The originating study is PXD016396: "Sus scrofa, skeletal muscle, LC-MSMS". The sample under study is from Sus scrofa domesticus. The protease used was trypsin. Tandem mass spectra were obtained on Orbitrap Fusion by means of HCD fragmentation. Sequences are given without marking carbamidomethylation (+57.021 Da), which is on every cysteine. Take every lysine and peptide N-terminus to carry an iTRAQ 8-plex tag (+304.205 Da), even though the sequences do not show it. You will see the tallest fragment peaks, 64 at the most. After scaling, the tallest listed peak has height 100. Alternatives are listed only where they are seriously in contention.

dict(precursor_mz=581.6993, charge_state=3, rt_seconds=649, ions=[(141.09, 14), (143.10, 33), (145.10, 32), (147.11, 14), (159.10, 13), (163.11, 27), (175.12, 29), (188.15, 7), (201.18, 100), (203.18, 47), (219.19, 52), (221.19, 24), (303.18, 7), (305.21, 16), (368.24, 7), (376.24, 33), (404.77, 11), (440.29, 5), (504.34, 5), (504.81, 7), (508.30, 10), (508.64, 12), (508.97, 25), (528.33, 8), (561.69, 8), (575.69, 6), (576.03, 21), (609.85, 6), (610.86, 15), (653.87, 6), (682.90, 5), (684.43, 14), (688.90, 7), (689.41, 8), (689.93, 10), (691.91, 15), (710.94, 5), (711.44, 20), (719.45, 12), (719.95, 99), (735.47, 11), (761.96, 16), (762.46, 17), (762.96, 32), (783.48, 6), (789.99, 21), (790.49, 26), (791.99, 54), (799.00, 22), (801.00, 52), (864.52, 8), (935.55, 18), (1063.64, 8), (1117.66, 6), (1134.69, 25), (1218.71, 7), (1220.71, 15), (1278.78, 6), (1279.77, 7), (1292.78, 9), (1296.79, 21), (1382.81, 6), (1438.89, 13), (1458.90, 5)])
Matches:
  AKAEKQR - good, 90%
Mods: only the fixed ones
Elemental formula: C55[13C]21H135N22[15N]3O20
Mass error: -9.7 ppm
Matched intensity: 15%
Observed mass: 1742.076 Da
Order not fixed by the main ion series: none
Labelled peaks:
y1 175.12
y2 303.18
y3 735.47
y3 2+ 368.24
y4 864.52
y5 935.55
y6 2+ 684.43
b1 376.24
b2 2+ 404.77
b3 2+ 440.29
b4 2+ 504.81
prec-H2O 3+ 575.69
prec-NH3 3+ 576.03